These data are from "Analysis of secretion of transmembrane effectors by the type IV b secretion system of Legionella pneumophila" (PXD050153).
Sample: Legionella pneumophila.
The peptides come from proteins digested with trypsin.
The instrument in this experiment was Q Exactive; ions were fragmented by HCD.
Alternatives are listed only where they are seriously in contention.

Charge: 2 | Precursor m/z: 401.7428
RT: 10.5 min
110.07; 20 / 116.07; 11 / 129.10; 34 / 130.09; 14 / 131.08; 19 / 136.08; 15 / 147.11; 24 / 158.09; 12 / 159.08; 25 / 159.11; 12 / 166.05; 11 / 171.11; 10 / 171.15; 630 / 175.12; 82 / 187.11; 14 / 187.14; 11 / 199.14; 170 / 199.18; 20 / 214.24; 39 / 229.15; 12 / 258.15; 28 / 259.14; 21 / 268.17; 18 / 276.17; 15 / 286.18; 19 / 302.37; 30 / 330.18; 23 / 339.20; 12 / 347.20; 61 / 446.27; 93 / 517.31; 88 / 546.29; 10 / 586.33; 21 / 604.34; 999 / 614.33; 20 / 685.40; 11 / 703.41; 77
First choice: VVSAVATR (near certain, 99%)
Modified residues: none; Formula: C34H63N11O11; Share of listed intensity explained: 90%; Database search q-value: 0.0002; Observed mass: 801.471 Da; Order taken from the database: none
Matched peaks:
m/z 175.12: y(1)
m/z 276.17: y(2)
m/z 347.20: y(3)
m/z 446.27: y(4)
m/z 517.31: y(5)
m/z 604.34: y(6)
m/z 703.41: y(7)
m/z 199.14: b(2)
m/z 286.18: b(3)
m/z 158.09: y(1)-NH3
m/z 259.14: y(2)-NH3
m/z 330.18: y(3)-NH3
m/z 586.33: y(6)-H2O
m/z 685.40: y(7)-H2O
m/z 268.17: b(3)-H2O
m/z 339.20: b(4)-H2O
m/z 171.15: a(2)
m/z 131.08: internal SA-CO
m/z 159.08: internal SA
m/z 159.11: internal VS-CO
m/z 171.11: internal AV
m/z 187.11: internal VS
m/z 258.15: internal VSA